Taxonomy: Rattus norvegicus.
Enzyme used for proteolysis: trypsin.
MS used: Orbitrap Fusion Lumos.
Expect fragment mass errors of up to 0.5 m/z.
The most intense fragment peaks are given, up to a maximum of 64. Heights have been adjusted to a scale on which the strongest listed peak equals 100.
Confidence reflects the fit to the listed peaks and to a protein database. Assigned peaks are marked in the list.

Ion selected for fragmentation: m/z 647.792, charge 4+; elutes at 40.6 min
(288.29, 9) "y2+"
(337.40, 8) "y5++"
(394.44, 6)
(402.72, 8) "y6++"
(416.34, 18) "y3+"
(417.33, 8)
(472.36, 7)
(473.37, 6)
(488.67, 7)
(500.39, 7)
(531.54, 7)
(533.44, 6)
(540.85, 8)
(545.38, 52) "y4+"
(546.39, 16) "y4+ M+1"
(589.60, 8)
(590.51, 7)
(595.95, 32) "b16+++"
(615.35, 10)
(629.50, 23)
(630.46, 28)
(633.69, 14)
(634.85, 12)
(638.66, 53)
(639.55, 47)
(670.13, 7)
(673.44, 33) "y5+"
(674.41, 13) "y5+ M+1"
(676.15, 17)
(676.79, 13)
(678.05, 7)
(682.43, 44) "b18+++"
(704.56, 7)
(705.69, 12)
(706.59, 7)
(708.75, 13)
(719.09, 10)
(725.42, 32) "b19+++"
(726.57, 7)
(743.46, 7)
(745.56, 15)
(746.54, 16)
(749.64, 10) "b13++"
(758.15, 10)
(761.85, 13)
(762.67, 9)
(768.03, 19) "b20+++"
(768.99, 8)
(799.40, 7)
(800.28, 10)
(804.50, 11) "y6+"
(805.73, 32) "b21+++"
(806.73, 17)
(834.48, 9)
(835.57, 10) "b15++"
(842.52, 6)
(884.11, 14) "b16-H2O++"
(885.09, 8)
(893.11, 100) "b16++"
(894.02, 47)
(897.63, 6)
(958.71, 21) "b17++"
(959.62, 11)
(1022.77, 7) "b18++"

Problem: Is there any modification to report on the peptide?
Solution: No modifications to list.

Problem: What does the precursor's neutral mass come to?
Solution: M = (m/z − 1.00728) × 4 = 2587.139 Da.

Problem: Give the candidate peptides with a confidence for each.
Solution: LMKDNKDTFGEMSDGDMQEQLR - 0.99

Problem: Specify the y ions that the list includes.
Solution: y2, y3, y4, y5 and y6.